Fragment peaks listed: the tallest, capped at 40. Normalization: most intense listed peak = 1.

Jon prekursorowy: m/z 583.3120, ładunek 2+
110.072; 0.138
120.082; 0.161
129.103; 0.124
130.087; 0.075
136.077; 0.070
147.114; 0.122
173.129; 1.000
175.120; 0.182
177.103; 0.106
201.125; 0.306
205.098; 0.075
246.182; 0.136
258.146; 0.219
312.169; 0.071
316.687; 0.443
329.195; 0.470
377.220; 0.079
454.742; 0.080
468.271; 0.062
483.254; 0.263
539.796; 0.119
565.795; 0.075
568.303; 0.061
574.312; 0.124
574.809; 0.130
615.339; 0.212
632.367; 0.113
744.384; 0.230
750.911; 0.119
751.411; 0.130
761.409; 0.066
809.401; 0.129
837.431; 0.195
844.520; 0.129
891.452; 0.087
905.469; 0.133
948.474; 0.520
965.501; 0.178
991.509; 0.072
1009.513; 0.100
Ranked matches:
1. SLGFEFRPGR, probability 99%
Modifications: none
Molecular formula: C53H80N16O14
Theoretical neutral mass: 1164.6040 Da
Precursor mass error: +4.7 ppm
Intensity explained: 77%
Cleavages seen: 7 of 9
Protein match: Ephrin-A5 (EFNA5, P52803)
Taxon: Homo sapiens
Order taken from the database: F6-R7, P8-G9
Peak annotations: 120.082 = imm. F, 173.129 = a2, 175.120 = y1, 177.103 = internal GF-CO, 201.125 = b2, 205.098 = internal GF, 258.146 = b3, 312.169 = y3-NH3, 316.687 = y5(2+), 329.195 = y3, 454.742 = y7(2+), 468.271 = y4-NH3, 483.254 = y8(2+), 539.796 = y9(2+), 574.312 = precursor-H2O(2+), 574.809 = precursor-H2O(2+) 13C, 615.339 = y5-NH3, 632.367 = y5, 744.384 = y6-NH3, 761.409 = y6, 837.431 = b7, 891.452 = y7-NH3, 948.474 = y8-NH3, 965.501 = y8, 991.509 = b9

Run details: Species of origin: Homo sapiens. For these spectra the fragmentation method was HCD.